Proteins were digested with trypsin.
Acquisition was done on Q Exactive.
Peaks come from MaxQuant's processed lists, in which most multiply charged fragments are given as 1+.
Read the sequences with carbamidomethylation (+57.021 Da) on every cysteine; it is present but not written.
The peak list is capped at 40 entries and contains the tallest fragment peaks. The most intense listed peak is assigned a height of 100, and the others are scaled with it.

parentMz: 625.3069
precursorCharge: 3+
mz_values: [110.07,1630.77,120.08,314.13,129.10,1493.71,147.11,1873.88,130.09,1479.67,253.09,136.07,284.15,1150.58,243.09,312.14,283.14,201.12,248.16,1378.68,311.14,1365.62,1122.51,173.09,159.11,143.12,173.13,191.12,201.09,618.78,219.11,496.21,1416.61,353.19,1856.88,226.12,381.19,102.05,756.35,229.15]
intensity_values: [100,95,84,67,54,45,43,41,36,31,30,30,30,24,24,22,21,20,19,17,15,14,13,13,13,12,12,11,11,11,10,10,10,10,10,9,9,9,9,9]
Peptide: GSVHDIDAALRDDNFTK
P(correct): 99%
Could also be: none in contention
Chemical formula: C79H124N24O29 | Theoretical neutral mass: 1872.8966 Da | Cleavages seen: 8 of 16 | Order not shown by the fragments: G1-V3, I6-D7, A8-D13
Ions assigned: 110.07 (imm. H) | 120.08 (imm. F) | 129.10 (y1-18) | 130.09 (y1-17) | 147.11 (y1) | 226.12 (b3-18) | 248.16 (y2) | 253.09 (int. HD) | 353.19 (a4) | 381.19 (b4) | 496.21 (b5) | 1150.58 (y10) | 1365.62 (b13) | 1378.68 (y12) | 1479.67 (b14) | 1493.71 (y13) | 1630.77 (y14) | 1873.88 (prec)